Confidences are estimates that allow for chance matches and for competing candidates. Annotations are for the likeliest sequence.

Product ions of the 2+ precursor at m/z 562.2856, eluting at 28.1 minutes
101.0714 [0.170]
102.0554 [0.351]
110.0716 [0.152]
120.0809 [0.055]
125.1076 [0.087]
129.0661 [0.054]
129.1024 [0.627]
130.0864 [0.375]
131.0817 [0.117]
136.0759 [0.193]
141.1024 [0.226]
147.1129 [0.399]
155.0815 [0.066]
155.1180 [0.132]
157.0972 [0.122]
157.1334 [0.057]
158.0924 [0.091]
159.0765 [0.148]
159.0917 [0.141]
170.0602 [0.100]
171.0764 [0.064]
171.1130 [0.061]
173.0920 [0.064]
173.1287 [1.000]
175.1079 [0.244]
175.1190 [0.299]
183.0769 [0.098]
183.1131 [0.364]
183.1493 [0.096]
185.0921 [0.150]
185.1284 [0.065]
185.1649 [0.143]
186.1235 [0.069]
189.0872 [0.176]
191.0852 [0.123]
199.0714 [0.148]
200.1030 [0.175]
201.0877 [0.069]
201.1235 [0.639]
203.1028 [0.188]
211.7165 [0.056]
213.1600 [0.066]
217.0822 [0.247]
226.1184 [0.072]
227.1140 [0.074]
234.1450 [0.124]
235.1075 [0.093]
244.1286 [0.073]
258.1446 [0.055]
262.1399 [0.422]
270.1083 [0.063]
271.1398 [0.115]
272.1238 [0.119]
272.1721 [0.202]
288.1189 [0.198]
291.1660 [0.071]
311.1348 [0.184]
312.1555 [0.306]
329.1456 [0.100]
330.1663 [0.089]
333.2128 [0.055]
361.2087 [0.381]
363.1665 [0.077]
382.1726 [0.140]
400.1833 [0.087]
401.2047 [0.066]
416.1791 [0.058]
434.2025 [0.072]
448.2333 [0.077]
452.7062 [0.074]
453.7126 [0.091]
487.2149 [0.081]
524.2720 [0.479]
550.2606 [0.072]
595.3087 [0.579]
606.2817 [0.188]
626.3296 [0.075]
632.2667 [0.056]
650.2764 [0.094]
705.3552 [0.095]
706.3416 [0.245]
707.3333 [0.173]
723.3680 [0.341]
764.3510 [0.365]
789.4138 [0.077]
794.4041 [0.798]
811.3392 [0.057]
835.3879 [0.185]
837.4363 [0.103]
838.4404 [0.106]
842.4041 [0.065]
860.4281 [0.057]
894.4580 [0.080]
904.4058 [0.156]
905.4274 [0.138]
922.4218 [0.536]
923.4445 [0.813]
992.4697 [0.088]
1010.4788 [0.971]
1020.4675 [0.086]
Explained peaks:
  147.1129 y1
  262.1399 y2
  361.2087 y3
  524.2720 y4
  595.3087 y5
  723.3680 y6
  794.4041 y7
  923.4445 y8
  1010.4788 y9
  201.1235 b2
  330.1663 b3
  401.2047 b4
  129.1024 y1-H2O
  130.0864 y1-NH3
  244.1286 y2-H2O
  705.3552 y6-H2O
  706.3416 y6-NH3
  453.7126 y8-NH3++
  992.4697 y9-H2O
  183.1131 b2-H2O
  312.1555 b3-H2O
  173.1287 a2
  173.0920 internal EA-CO
  183.0769 internal EA-H2O
  189.0872 internal SE-CO
  199.0714 internal SE-H2O
  200.1030 internal AQ
  201.0877 internal EA
  217.0822 internal SE
  235.1075 internal AY
  270.1083 internal SEA-H2O
  271.1398 internal AQA
  288.1189 internal SEA
  311.1348 internal EAQ-H2O
  329.1456 internal EAQ
  363.1665 internal QAY
  400.1833 internal EAQA
  416.1791 internal SEAQ
  434.2025 internal AQAY
  101.0714 imm. Q
  102.0554 imm. E
  136.0759 imm. Y
Match: LSEAQAYVDK
Estimated probability: 99%
Other candidates: n/a
Modifications: none
Formula: C49H78N12O18
Monoisotopic mass: 1122.5557 Da
Error: +0.8 ppm
Cleavages seen: 9 of 9
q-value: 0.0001
Observed mass: 1122.557 Da
Residues whose order the peaks leave open: none

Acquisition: The material is from Mus musculus. Proteins were proteolysed with trypsin. Acquisition details: instrument Q Exactive HF, fragmentation HCD.